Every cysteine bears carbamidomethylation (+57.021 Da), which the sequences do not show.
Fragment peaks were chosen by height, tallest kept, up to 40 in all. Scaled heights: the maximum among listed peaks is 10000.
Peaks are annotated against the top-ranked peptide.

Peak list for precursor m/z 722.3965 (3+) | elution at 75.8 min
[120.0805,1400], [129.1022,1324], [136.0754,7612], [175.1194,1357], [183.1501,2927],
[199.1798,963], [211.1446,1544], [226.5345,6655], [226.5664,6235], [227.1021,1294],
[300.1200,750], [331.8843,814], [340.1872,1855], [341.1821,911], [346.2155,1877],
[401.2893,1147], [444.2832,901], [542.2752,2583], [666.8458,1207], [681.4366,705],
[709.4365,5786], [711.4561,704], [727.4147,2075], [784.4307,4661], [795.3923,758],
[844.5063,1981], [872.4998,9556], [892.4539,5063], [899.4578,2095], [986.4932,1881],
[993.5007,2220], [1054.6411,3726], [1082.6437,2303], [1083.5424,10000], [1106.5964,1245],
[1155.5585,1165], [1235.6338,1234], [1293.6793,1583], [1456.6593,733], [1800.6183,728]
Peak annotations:
175.1194 y1 +R
401.2893 y3 +LL
727.4147 y7
784.4307 y8 +G
899.4578 y9 +D
986.4932 y10 +S
1083.5424 y11 +P
542.2752 y11^2
1293.6793 y13 +PI
709.4365 b7
872.4998 b8 +Y
1082.6437 b10 +PI
346.2155 b7-H2O^2
681.4366 a7
844.5063 a8
1054.6411 a10
183.1501 int. LP-CO
211.1446 int. LP
300.1200 int. PSD
136.0754 immonium Y
Putative peptide: RGILPTAYPIPSDGPGGDLLR
Chance of being right: 0.90
Lower-ranked matches: none
Mods: none; Mass error: +1.7 ppm; Explained intensity: 64%; Cleavages seen: 9 of 20; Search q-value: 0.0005; From protein: Intradiol ring-cleavage dioxygenases domain-containing protein (FOMPIDRAFT_1123737, S8FNJ1); Specificity: one end was not made by the enzyme; Residues the ladder does not order: R1-A7, P9-I10, P15-D18

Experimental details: Derived from Fomitopsis pinicola. The digesting enzyme was trypsin. Data were collected on Orbitrap Exploris 480.